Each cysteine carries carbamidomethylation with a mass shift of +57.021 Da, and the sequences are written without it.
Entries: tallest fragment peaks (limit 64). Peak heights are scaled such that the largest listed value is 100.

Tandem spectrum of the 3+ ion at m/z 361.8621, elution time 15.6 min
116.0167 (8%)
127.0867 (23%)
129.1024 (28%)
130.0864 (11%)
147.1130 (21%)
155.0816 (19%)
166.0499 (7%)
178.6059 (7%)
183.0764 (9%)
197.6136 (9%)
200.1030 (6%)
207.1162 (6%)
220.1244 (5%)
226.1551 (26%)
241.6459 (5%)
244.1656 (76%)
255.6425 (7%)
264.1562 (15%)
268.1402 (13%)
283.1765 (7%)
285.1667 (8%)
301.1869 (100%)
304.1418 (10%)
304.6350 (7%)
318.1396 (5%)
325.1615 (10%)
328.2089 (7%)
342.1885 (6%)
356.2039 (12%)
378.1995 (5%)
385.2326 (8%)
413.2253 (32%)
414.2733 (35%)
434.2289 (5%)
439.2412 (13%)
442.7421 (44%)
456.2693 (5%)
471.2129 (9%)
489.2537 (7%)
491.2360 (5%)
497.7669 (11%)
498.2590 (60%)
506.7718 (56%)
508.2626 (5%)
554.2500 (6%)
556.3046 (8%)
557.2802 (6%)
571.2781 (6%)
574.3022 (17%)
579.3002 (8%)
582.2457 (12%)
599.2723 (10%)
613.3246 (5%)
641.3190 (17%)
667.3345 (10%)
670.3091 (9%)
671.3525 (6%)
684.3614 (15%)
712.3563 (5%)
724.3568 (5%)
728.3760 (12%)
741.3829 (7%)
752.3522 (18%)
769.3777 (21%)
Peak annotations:
- 147.1130: y1
- 244.1656: y2
- 301.1869: y3
- 414.2733: y4
- 574.3022: y5
- 671.3525: y6
- 728.3760: y7
- 442.7421: y8²⁺
- 506.7718: y9²⁺
- 200.1030: b2
- 356.2039: b3
- 178.6059: b3²⁺
- 413.2253: b4
- 207.1162: b4²⁺
- 255.6425: b5²⁺
- 670.3091: b6
- 129.1024: y1-H2O
- 130.0864: y1-NH3
- 226.1551: y2-H2O
- 283.1765: y3-H2O
- 557.2802: y5-NH3
- 434.2289: y8-NH3²⁺
- 498.2590: y9-NH3²⁺
- 183.0764: b2-NH3
- 328.2089: a3
- 385.2326: a4
- 127.0867: int GP-CO
- 155.0816: int GP
- 285.1667: int QR
- 342.1885: int QRG
- 439.2412: int QRGP
- 471.2129: int RGPC
ID: AQRGPCLGPK
How sure: near certain, 99%
Other candidates: none in contention
Error: -0.9 ppm
Intensity explained: 71%
Cleavages seen: 9 of 9
Measured neutral mass: 1082.564 Da

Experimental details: Experimental condition: run type: standard. MS/MS fragmentation: HCD. Origin: chemical peptide synthesis.